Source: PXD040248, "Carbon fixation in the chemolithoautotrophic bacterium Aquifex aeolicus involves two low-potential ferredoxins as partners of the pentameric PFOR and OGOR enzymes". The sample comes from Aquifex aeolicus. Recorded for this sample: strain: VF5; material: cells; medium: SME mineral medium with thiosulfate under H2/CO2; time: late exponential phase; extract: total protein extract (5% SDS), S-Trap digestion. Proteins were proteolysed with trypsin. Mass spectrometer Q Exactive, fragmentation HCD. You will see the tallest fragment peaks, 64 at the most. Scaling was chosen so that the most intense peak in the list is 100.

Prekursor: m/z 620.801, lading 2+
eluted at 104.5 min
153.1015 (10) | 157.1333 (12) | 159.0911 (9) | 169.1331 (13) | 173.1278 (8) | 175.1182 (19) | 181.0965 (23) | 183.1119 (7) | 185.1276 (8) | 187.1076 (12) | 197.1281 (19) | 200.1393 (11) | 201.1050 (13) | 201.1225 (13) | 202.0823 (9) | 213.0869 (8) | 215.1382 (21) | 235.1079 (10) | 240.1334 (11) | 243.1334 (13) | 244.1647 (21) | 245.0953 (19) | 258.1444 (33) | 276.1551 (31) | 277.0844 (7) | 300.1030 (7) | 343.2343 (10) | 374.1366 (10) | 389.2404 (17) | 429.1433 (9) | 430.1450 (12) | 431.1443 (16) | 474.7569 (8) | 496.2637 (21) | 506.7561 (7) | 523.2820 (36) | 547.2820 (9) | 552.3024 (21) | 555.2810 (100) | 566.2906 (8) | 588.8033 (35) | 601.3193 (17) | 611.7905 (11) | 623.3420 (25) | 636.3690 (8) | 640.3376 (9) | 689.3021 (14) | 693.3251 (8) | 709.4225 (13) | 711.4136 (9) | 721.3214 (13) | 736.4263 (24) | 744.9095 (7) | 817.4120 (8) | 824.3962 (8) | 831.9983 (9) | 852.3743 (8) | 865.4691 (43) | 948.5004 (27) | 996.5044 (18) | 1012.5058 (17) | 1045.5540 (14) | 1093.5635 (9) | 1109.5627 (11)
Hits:
1) M[Oxidation]PMELAYIEK - 50%
2) MPM[Oxidation]ELAYIEK - 45%
Organism: Aquifex aeolicus
Observed mass: 1239.587 Da
Marked peaks (best match): 181.0965 b2-CH4SO+; 245.0953 b2+; 258.1444 y2-H2O+; 276.1551 y2+; 389.2404 y3+; 547.2820 y9++; 552.3024 y4+; 588.8033 prec-CH4SO++; 611.7905 prec-H2O++; 623.3420 y5+; 689.3021 b6+; 736.4263 y6+; 852.3743 b7+; 865.4691 y7+; 996.5044 y8+; 1093.5635 y9+